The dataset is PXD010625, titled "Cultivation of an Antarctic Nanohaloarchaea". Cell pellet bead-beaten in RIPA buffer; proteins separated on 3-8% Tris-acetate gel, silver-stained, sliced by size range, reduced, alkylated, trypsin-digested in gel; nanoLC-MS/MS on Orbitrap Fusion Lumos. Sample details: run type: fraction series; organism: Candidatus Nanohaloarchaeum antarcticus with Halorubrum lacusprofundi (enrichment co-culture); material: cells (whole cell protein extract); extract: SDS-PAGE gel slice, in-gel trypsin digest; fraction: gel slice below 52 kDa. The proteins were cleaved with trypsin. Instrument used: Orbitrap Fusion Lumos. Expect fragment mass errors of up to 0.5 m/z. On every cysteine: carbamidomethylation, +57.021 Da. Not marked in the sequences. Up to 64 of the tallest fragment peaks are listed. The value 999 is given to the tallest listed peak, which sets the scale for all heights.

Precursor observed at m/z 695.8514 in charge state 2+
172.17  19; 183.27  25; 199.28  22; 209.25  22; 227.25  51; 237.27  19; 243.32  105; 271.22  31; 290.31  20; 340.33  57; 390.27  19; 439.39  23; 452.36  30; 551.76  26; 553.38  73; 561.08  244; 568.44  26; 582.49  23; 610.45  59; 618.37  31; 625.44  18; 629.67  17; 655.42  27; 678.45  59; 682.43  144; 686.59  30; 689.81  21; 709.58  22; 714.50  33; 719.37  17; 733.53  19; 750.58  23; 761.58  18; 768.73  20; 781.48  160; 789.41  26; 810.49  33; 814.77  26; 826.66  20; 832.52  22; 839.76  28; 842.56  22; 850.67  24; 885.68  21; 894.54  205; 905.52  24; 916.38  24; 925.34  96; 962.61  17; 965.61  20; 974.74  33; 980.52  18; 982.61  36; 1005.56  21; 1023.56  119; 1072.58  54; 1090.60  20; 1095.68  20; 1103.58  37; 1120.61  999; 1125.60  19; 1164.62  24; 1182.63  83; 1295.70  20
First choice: GGGVPELVEYTNR
Confidence: near certain
Other contenders: none
Modified residues: none
Molecular formula: C60H95N17O21
Monoisotopic mass: 1389.6888 Da
Mass error: -0.4 ppm
Explained intensity: 62%
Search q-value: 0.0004
Observed mass: 1389.688 Da
Order taken from the database: T11-R13
Assigned peaks: 390.27 [y3] | 553.38 [y4] | 682.43 [y5] | 781.48 [y6] | 894.54 [y7] | 1023.56 [y8] | 1120.61 [y9] | 561.08 [y9²⁺] | 172.17 [b3] | 709.58 [b8] | 1005.56 [y8-H2O] | 1103.58 [y9-NH3] | 243.32 [a4] | 340.33 [a5] | 582.49 [a7] | 810.49 [a9]